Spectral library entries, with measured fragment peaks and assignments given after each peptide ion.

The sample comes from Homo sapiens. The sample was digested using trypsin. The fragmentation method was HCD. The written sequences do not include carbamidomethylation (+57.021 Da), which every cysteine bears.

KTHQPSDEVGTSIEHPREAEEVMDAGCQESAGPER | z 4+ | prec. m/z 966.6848
110.071 9 imm H
129.102 9
175.119 14 y1
401.213 18 y3
458.234 52 y4
495.266 17 b4
509.295 8
517.222 10 y9++
529.272 24 y5
590.782 6 b11++
616.303 48 y6
625.796 7
704.282 7 y13++
744.017 7
745.345 45 y7
786.703 14 b21+++
787.032 24 b21+++ isotope
794.370 7 b7
819.725 23 b22+++
823.888 9 b15++
856.377 8 y8-NH3
863.405 7 b23+++
863.740 14 b23+++ isotope
873.402 39 y8
901.747 30 b24+++
902.081 62 b24+++ isotope
925.428 12 b25+++
925.761 37 b25+++ isotope
944.422 8 b26+++
944.772 18
945.434 9
962.182 7 p-H2O++++
962.426 21 p-NH3++++
962.671 13 p-NH3++++ isotope
963.177 19
968.500 100
988.778 11
998.108 8
1033.435 17 y9
1040.457 7 b28+++
1083.472 7 b29+++
1090.457 49 y10
1107.487 8
1109.470 8 y20++
1123.831 9 y31+++
1136.834 6
1161.493 27 y11
1178.006 7 y21++
1179.563 17 b21++
1180.049 13
1229.094 22 b22++
1243.519 8
1276.517 27 y12
1294.597 8 b23++
1295.598 14
1343.075 7
1352.129 10 b24++
1352.613 19
1387.640 10 b25++
1388.121 16
1407.580 14
1408.557 9
1416.132 11 b26++
1417.626 8
Match confidence: firm

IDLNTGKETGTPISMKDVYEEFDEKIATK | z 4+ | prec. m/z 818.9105
102.055 19 imm E
110.072 17
120.081 54 imm F
129.102 74 y1-H2O
130.086 17 y1-NH3
136.075 60 imm Y
147.113 27 y1
183.149 35 internal PI-CO
201.123 42 a2
207.112 35
211.143 14 internal PI
229.118 67 b2
235.107 15
235.143 32
248.159 14 y2
319.197 30 y3
336.706 14 y6-NH3++
342.204 16 b3
432.282 19 y4
476.261 23 y8++
557.287 24 b5
574.283 14
672.416 29
689.422 20 y6
715.024 65 y18+++
715.358 100 y18+++ isotope
726.307 30
757.886 14
761.890 20
762.133 20
762.384 32
793.874 19 y13++
804.444 38 y7
814.426 18
814.655 45 p-NH3++++
814.906 43 p-NH3++++ isotope
857.923 20 y14++
872.466 15
902.450 15
906.460 19
913.452 15
934.456 16
940.466 18
951.509 48 y8
966.965 51 y16++
967.465 76 y16++ isotope
978.150 34
978.464 26
1015.512 25 y27+++
1023.521 20 y17++
1029.512 16 b10
1048.514 14
1053.857 18 y28+++
1054.189 50 y28+++ isotope
1060.535 15
1063.525 25 y9-NH3
1072.035 76 y18++
1080.558 26 y9
1112.555 28 b11-H2O
1130.567 52 b11
1161.564 16 b21++
1192.553 14 y10-NH3
1209.602 20 y10
1372.651 19 y11
Match confidence: firm

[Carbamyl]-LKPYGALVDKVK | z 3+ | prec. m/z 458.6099
110.072 8
115.087 9
120.081 24
127.087 49
129.103 100 a1
130.087 17 y1-NH3
131.118 10
136.076 44 imm Y
141.066 8
147.113 28 y1
149.045 7
167.056 26
169.060 10
175.119 9
185.165 7
197.129 6
198.124 6
221.086 7
225.043 29
226.118 26
228.171 8 y2-H2O
233.128 63
235.119 13
239.095 30
240.169 6
242.150 8 internal GAL
242.186 9
244.129 20
246.181 14 y2
261.123 20
268.166 9 b2-NH3
270.947 11
285.192 23 b2
288.961 6
295.104 6
299.061 26
318.145 19 internal PYG
325.186 14
343.200 15 internal VDK
346.934 9
364.939 39
366.931 9
374.276 24 y3
382.913 6
382.952 7
389.182 26 internal PYGA
442.267 16 internal VDKV
450.736 10
474.272 8
489.303 38 y4
494.306 19
502.261 13
519.293 6
545.319 10 y10++
585.302 6 b5-NH3
588.372 34 y5
602.328 6 b5
656.338 13 b6-NH3
683.410 12
701.453 13 y6
829.515 27 y8
868.496 6 b8-NH3
992.581 16 y9
993.569 9
Match confidence: firm

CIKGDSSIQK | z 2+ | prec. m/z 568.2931
101.071 19 imm Q
110.071 22
129.102 62 y1-H2O
130.087 15 y1-NH3
133.043 7 a1
133.127 19
137.116 37
143.118 9
147.112 28 y1
155.127 9
167.104 8
175.118 19
185.127 45
186.124 5
214.118 16
240.134 5
246.126 82 a2
257.159 19 y2-H2O
258.144 25 y2-NH3
271.141 8
274.122 19 b2
275.172 10 y2
283.141 10
321.237 13
323.193 8
333.164 7
337.210 10
352.198 11
355.241 15
388.244 12
431.734 12 y8++
443.230 9
464.732 6
492.753 8
535.770 100
540.937 9
548.961 9
550.326 17
551.238 5
551.321 34
553.264 20
559.287 14 p-H2O++
559.790 22
561.779 9
562.266 20
562.784 9
563.638 5
563.974 8
569.977 21
588.296 14
592.353 5
665.322 9
717.354 9
730.317 5 b7-H2O
734.367 33 y7
736.378 5
748.324 16 b7
788.479 17
800.420 4
861.415 14 b8
862.460 49 y8
885.449 5
917.516 9
989.470 5 b9
Match confidence: firm